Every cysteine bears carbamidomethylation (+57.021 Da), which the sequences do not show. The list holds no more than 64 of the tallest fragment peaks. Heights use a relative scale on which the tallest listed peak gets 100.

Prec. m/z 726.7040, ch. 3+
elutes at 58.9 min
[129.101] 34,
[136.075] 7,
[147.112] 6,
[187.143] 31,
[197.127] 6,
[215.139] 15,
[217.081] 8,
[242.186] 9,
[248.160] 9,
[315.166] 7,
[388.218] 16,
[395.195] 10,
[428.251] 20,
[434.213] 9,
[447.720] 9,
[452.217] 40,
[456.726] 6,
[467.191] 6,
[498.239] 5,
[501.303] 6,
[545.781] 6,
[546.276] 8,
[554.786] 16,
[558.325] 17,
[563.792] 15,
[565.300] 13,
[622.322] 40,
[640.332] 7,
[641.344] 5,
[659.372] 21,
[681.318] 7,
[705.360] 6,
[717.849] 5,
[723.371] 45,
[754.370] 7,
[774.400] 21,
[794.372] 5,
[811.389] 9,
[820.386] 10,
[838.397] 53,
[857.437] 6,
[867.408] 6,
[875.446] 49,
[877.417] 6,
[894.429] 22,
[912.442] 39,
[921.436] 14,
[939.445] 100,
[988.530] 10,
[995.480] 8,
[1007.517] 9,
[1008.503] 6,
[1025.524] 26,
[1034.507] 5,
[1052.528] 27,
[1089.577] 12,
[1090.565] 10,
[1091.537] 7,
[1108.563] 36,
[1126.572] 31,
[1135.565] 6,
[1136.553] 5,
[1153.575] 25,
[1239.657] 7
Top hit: IKADPDNGTITITDTGIGM(ox)TK
Probability: 0.99
Monoisotopic mass: 2177.0886 Da
Error: +0.7 ppm
Intensity explained: 90%
Source protein: Histidine kinase/HSP90-like ATPase domain-containing protein (KIW84_022757, A0A9D4YFN9)
Protein positions: 146-166
Protein's organism: Pisum sativum
Order not shown by the fragments: I1-K2, A3-D4, P5-D6
Fragment annotation:
[129.101] 34 (y1-H2O),
[136.075] 7 (?),
[147.112] 6 (y1),
[187.143] 31 (TI-CO internal),
[197.127] 6 (TI-H2O internal),
[215.139] 15 (TI internal),
[217.081] 8 (TD internal),
[242.186] 9 (b2),
[248.160] 9 (y2),
[315.166] 7 (KAD internal),
[388.218] 16 (y4-CH4SO),
[395.195] 10 (y3),
[428.251] 20 (b4),
[434.213] 9 (?),
[447.720] 9 (b9-H2O++),
[452.217] 40 (y4),
[456.726] 6 (b9++),
[467.191] 6 (?),
[498.239] 5 (?),
[501.303] 6 (y5-CH4SO),
[545.781] 6 (?),
[546.276] 8 (?),
[554.786] 16 (b11-H2O++),
[558.325] 17 (y6-CH4SO),
[563.792] 15 (b11++),
[565.300] 13 (y5),
[622.322] 40 (y6),
[640.332] 7 (b6),
[641.344] 5 (?),
[659.372] 21 (y7-CH4SO),
[681.318] 7 (?),
[705.360] 6 (y7-H2O),
[717.849] 5 (?),
[723.371] 45 (y7),
[754.370] 7 (b7),
[774.400] 21 (y8-CH4SO),
[794.372] 5 (b8-NH3),
[811.389] 9 (b8),
[820.386] 10 (y8-H2O),
[838.397] 53 (y8),
[857.437] 6 (?),
[867.408] 6 (y17-NH3++),
[875.446] 49 (y9-CH4SO),
[877.417] 6 (?),
[894.429] 22 (b9-H2O),
[912.442] 39 (b9),
[921.436] 14 (y9-H2O),
[939.445] 100 (y9),
[988.530] 10 (y10-CH4SO),
[995.480] 8 (?),
[1007.517] 9 (b10-H2O),
[1008.503] 6 (b10-NH3),
[1025.524] 26 (b10),
[1034.507] 5 (?),
[1052.528] 27 (y10),
[1089.577] 12 (y11-CH4SO),
[1090.565] 10 (?),
[1091.537] 7 (?),
[1108.563] 36 (b11-H2O),
[1126.572] 31 (b11),
[1135.565] 6 (y11-H2O),
[1136.553] 5 (y11-NH3),
[1153.575] 25 (y11),
[1239.657] 7 (b12)

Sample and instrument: Taxon: Lathyrus oleraceus. Recorded for this sample: material: chloroplast membrane fraction; extract: sucrose gradient membrane fraction, in-gel tryptic digest. Proteins were proteolysed with trypsin. These spectra were measured on Orbitrap Eclipse.